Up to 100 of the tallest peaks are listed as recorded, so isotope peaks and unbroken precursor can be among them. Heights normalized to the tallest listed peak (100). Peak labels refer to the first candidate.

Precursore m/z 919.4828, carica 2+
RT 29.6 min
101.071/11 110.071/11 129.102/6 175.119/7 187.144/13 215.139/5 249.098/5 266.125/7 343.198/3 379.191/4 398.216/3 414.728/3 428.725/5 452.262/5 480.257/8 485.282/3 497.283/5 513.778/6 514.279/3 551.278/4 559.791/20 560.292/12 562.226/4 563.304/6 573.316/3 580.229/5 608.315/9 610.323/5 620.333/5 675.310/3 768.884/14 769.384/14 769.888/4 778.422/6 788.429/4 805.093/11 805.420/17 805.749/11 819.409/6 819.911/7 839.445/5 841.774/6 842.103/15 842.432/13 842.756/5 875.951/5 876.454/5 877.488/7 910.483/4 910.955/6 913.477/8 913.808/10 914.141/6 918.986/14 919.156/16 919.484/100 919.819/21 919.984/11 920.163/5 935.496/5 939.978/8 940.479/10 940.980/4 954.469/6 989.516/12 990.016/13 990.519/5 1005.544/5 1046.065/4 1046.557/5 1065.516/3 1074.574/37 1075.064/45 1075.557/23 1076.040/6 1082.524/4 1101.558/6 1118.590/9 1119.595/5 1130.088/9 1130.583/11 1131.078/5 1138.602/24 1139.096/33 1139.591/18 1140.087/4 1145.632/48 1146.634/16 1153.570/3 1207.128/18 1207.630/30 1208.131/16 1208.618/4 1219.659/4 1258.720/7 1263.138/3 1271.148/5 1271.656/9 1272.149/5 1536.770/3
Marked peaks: y(1) = 175.119, y(7) = 788.429, y(8) = 935.496, y(10) = 1145.632, y(10) 2+ = 573.316, y(11) = 1258.720, y(15) 2+ = 875.951, b(5) = 580.229, b(5)-H2O = 562.226, b(6)-H2O = 675.310, precursor-H2O 2+ = 910.483, precursor-NH3 2+ = 910.955, y(15) 2+ iso1 = 876.454, y(10) iso1 = 1146.634
Best match: SYNNTLPIFGEEKAVR
Assignment confidence: 90%
Mods: none | Molecular formula: C82H128N22O26 | Theoretical neutral mass: 1836.9370 Da | Backbone bonds with an ion: 6 of 15 | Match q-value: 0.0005 | Organism: Akkermansia muciniphila | Observed mass: 1836.951 Da | Order taken from the database: Y2-T5, P7-I8, G10-V15

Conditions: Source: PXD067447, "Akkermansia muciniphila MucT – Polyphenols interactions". Species: Akkermansia muciniphila ATCC BAA-835. Sample conditions: strain: MucT (ATCC BAA-835); material: cells; medium: basal medium; treatment: vehicle control; time: 12 h. The enzyme used for digestion was trypsin. How were the spectra acquired? On Orbitrap Exploris 480, using HCD.